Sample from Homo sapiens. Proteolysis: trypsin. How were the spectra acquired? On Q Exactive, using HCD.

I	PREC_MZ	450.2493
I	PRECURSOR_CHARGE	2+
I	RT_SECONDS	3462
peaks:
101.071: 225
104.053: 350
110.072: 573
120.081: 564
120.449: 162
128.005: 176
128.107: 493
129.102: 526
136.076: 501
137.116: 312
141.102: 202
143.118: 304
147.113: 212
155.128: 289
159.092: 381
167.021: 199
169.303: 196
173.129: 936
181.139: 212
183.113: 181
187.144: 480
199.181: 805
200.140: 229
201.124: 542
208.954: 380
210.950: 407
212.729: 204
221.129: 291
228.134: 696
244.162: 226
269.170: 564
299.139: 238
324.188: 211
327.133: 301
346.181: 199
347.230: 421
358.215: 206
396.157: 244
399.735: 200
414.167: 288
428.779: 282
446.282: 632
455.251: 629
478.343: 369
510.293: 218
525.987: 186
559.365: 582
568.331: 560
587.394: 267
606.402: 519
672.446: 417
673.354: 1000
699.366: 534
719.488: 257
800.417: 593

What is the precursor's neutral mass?
898.484 Da = 2 × (m/z − 1.00728).

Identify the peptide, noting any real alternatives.
VTMLWNK[Label:13C(6)15N(2)], 0.99

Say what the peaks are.
imm(M) = 104.05, y1-H2O = 137.12, y1 = 155.13, imm(W) = 159.09, a2 = 173.13, b2-H2O = 183.11, b2 = 201.12, y2 = 269.17, int(TML) = 346.18, y3 = 455.25, y4 = 568.33, y5 = 699.37, y6 = 800.42

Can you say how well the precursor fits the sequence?
From the calculated m/z, 450.2486, an error of +1.6 ppm follows.